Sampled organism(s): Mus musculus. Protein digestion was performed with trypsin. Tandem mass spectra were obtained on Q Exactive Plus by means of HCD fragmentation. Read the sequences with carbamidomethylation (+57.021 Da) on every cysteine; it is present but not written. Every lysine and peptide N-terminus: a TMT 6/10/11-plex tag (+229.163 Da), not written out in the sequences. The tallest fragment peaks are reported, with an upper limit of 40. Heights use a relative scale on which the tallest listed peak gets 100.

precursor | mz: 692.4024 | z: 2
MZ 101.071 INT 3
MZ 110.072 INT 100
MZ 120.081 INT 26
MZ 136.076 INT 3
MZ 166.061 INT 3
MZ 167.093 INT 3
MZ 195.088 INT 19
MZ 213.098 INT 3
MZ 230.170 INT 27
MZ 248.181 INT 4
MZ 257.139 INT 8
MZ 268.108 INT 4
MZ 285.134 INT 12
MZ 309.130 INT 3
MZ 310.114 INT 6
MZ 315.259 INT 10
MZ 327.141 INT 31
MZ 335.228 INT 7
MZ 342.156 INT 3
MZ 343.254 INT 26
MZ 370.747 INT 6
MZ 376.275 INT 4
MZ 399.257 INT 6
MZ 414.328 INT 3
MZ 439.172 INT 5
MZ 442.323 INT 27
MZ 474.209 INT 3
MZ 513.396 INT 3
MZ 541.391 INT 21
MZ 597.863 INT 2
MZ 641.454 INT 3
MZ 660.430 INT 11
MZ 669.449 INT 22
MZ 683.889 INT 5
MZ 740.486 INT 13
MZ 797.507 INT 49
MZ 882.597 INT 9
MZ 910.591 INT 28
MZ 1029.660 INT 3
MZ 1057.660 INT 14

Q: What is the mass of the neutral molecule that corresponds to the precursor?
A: In daltons, 1382.790, from (m/z − 1.00728) × 2.

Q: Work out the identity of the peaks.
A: 101.071 is Q immonium, 110.072 is H immonium, 120.081 is F immonium, 167.093 is int(HG-CO), 195.088 is int(HG), 230.170 is tag ion, 257.139 is int(FH-CO), 285.134 is int(FH), 309.130 is y3-H2O, 310.114 is y3-NH3, 315.259 is a1, 327.141 is y3, 342.156 is int(FHG), 343.254 is b1, 414.328 is a2, 442.323 is b2, 474.209 is y4, 513.396 is a3, 541.391 is b3, 597.863 is b9++, 641.454 is a4, 669.449 is b4, 683.889 is precursor-NH3++, 740.486 is b5, 797.507 is b6, 882.597 is a7, 910.591 is b7, 1029.660 is a8, 1057.660 is b8

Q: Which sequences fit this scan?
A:
  LVVQAGLFHGN - 99%